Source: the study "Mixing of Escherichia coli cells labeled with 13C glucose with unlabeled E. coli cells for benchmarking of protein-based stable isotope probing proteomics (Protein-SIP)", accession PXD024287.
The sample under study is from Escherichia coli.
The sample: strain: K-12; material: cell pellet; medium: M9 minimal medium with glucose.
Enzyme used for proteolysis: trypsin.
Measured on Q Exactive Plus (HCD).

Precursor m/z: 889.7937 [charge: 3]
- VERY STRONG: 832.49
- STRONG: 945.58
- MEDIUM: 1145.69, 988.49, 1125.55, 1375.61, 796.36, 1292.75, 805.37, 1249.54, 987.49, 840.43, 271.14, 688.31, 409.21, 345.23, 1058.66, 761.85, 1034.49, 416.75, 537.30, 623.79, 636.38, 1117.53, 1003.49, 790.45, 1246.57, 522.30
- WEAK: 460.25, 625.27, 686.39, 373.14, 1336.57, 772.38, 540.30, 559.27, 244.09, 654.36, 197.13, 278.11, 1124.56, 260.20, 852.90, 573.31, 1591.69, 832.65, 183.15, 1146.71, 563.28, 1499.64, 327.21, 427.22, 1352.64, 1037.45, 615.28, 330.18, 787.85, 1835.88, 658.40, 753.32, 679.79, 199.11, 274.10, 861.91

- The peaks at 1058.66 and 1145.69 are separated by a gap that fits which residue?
  Subtraction gives 87.03, which matches the residue mass of serine (S) (87.03).

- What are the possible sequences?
    LGRPTEGEYNEEFSLLPVVNYLK (prob. 99%)

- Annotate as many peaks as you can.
  m/z 197.13: PV internal
m/z 199.11: PT internal
m/z 244.09: NE internal
m/z 260.20: y_2
m/z 278.11: YN internal
m/z 327.21: b_3
m/z 373.14: NEE internal
m/z 416.75: y_7^2
m/z 537.30: y_4
m/z 559.27: b_10^2
m/z 573.31: PVVNY internal
m/z 615.28: b_11-NH3^2
m/z 623.79: b_11^2
m/z 636.38: y_5
m/z 654.36: b_6
m/z 679.79: b_12-NH3^2
m/z 686.39: PVVNYL internal
m/z 688.31: b_12^2
m/z 753.32: b_13-NH3^2
m/z 761.85: b_13^2
m/z 796.36: b_14-H2O^2
m/z 805.37: b_14^2
m/z 832.49: y_7
m/z 840.43: b_8
m/z 852.90: b_15-H2O^2
m/z 861.91: b_15^2
m/z 945.58: y_8
m/z 1003.49: b_9
m/z 1058.66: y_9
m/z 1117.53: b_10
m/z 1145.69: y_10
m/z 1246.57: b_11
m/z 1292.75: y_11
m/z 1375.61: b_12
m/z 1591.69: b_14-H2O
m/z 1835.88: b_16

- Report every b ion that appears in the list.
  b3, b6, b8, b9, b10, b11, b12, b13, b14, b15 and b16.

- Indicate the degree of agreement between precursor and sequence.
  The theoretical value, m/z 889.7937, yields a relative error of 0.0 ppm.